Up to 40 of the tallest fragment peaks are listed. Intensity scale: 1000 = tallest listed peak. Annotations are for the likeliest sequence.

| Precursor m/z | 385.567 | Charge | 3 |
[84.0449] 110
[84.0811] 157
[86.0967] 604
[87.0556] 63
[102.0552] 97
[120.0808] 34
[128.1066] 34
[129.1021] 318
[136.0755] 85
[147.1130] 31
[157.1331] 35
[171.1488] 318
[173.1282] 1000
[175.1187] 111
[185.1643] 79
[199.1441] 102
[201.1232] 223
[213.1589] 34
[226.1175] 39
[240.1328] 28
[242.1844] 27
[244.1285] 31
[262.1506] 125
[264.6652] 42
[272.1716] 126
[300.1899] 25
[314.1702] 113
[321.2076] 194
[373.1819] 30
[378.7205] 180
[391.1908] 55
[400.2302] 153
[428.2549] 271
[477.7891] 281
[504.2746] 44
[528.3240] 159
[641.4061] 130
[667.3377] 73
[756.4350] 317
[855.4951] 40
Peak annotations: {"y1 +R": 175.1187, "y2 +P": 272.1716, "y3 +Q": 400.2302, "y4 +K": 528.3240, "y4²⁺": 264.6652, "y5 +L": 641.4061, "y5²⁺": 321.2076, "y6 +D": 756.4350, "y6²⁺": 378.7205, "y7 +V": 855.4951, "y7²⁺": 428.2549, "y8²⁺ +V": 477.7891, "b2 +SL": 201.1232, "b3 +V": 300.1899, "a2": 173.1282, "int(VV-CO)": 171.1488, "int(LV-CO)": 185.1643, "int(VV)": 199.1441, "int(LV)": 213.1589, "int(QP)": 226.1175, "int(LK)": 242.1844, "int(VVD)": 314.1702, "imm Q-NH3": 84.0449, "imm K-NH3": 84.0811, "imm L/I": 86.0967}
Assignment: SLVVDLKQPR, confident, 99%
Modified residues: none | Calculated mass: 1153.6819 Da | Measured neutral mass: 1153.679 Da | Stretches of unproven order: S1-L2

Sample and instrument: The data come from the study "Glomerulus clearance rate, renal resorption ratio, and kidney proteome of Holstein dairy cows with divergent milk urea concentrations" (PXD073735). The sample was obtained from Bos taurus. Sample details: strain: German Holstein; material: kidney cortex and medulla; medium: total mixed ration, 15% crude protein. Protein cleavage by trypsin. Mass spectrometer used: Q Exactive HF.